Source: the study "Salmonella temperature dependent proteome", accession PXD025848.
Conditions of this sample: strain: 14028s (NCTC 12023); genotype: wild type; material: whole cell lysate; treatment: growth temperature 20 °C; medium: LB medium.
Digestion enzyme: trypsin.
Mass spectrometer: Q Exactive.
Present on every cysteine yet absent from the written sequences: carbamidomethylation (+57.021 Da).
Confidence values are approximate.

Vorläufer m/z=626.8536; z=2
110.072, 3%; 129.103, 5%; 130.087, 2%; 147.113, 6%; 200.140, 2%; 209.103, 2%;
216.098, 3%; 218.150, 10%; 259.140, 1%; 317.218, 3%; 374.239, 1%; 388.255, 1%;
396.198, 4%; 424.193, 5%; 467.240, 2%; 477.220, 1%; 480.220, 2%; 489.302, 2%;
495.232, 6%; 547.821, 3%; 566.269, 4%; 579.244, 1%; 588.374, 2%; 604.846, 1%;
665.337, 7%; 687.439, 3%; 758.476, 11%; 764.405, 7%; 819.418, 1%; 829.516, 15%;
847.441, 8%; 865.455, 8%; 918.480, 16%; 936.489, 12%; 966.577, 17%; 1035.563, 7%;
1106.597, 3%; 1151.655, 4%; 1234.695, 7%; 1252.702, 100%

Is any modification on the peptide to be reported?
Negative.

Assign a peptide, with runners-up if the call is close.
{"TGGAHAAVVTAVAK": "99%"}

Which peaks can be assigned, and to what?
110.072 imm. H; 129.103 y1-H2O; 130.087 y1-NH3; 147.113 y1; 200.140 y2-H2O; 209.103 int. AH; 216.098 b3; 218.150 y2; 317.218 y3; 388.255 y4; 396.198 a5; 424.193 b5; 467.240 a6; 477.220 b6-H2O; 489.302 y5; 495.232 b6; 547.821 y12²⁺; 566.269 b7; 588.374 y6; 665.337 b8; 687.439 y7; 758.476 y8; 764.405 b9; 829.516 y9; 847.441 b10-H2O; 865.455 b10; 918.480 b11-H2O; 936.489 b11; 966.577 y10; 1035.563 b12; 1106.597 b13; 1151.655 y13; 1252.702 precursor

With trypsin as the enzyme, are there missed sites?
No site was missed.

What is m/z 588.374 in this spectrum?
The peak at m/z 588.374 belongs to y6, i.e. the last 6 residues (VTAVAK), charge 1+.

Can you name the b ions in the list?
b3, b5, b6, b7, b8, b9, b10, b11, b12 and b13.